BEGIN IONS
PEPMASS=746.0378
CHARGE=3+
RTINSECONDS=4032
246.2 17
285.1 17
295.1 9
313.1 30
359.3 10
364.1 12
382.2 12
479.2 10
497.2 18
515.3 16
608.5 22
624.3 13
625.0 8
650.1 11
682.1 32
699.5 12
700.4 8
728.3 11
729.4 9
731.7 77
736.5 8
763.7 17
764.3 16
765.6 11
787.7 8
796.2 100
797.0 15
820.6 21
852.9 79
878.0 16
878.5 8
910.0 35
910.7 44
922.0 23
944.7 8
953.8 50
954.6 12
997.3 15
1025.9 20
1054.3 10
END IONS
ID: EGGSSDLEVDRLM[Oxidation]EELTLVK (99%)
Modifications: oxidation on M13
Molecular formula: C93H158N24O37S
Theoretical neutral mass: 2235.0940 Da
Mass error: -1.1 ppm
Backbone bonds with an ion: 12 of 19
Observed mass: 2235.092 Da
Interpreted peaks:
y13(2+)	796.2
y14(2+)	852.9
y12(2+)	731.7
y16(2+)	953.8
y15(2+)	910.0
y11(2+)	682.1
b4-18	313.1
y18(2+)	1025.9
y2	246.2
b6-18	515.3
y17(2+)	997.3
y10(2+)	624.3
y3	359.3
y19(2+)	1054.3
y16-18(2+)	944.7

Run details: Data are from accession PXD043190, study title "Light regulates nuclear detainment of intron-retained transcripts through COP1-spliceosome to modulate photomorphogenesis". The sample was prepared from Arabidopsis thaliana. Protein digestion was performed with trypsin. Acquisition details: instrument Orbitrap Fusion, fragmentation HCD. Expect fragment mass errors of up to 0.5 m/z.